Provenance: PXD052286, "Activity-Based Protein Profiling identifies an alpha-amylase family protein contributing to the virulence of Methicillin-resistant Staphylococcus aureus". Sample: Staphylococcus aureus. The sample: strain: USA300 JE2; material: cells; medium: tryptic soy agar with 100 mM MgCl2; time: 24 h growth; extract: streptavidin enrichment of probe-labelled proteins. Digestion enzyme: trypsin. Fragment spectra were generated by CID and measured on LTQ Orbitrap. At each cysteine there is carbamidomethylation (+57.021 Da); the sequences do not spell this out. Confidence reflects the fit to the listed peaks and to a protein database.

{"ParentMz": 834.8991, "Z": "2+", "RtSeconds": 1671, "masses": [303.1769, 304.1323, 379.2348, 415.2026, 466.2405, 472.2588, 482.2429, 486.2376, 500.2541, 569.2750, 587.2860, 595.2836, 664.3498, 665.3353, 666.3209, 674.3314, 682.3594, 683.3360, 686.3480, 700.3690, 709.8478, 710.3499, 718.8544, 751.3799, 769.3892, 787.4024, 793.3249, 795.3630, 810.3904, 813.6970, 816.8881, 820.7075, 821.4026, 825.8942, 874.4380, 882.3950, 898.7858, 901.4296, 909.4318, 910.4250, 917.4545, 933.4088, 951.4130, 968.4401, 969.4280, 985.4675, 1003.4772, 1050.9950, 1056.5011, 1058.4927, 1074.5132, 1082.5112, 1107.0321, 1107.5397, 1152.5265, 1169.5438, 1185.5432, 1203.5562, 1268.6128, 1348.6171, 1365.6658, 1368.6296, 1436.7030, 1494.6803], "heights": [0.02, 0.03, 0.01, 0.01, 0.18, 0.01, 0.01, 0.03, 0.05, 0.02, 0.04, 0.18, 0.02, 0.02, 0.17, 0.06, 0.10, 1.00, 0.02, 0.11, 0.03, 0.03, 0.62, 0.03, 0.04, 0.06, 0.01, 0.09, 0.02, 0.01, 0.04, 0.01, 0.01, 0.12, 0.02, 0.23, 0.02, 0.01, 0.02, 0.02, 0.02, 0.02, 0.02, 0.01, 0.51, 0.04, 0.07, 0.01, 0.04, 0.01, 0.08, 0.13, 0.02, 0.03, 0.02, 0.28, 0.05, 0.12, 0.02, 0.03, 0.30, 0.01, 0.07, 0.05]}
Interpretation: TMAPVSLSSEAEYQR
Confidence: firm
Competing matches: none close
Molecular formula: C70H113N19O26S
Precursor mass error: +0.7 ppm
Intensity explained: 91%
Bonds covered: 13 of 14
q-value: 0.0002
Stretches of unproven order: T1-M2
Assigned peaks: 683.3360 = y12^2 | 718.8544 = y13^2 | 969.4280 = y8 | 1365.6658 = y12 | 1169.5438 = y10 | 882.3950 = y7 | 595.2836 = y4 | 466.2405 = y3 | 666.3209 = y5 | 1082.5112 = y9 | 1203.5562 = b12 | 825.8942 = precursor-H2O^2 | 700.3690 = b7 | 682.3594 = b7-H2O | 795.3630 = y6 | 1074.5132 = b11 | 1003.4772 = b10 | 1436.7030 = y13 | 674.3314 = y12-H2O^2 | 787.4024 = b8 | 1494.6803 = b14 | 1185.5432 = b12-H2O | 500.2541 = b5 | 985.4675 = b10-H2O | 769.3892 = b8-H2O | 587.2860 = b6 | 1056.5011 = b11-H2O | 304.1323 = b3 | 710.3499 = y13-H2O^2 iso1 | 709.8478 = y13-H2O^2 | 1348.6171 = b13-H2O | 1268.6128 = y11 | 569.2750 = b6-H2O | 951.4130 = y8-H2O | 874.4380 = b9 | 1152.5265 = y10-NH3 | 303.1769 = y2 | 482.2429 = b5-H2O | 472.2588 = a5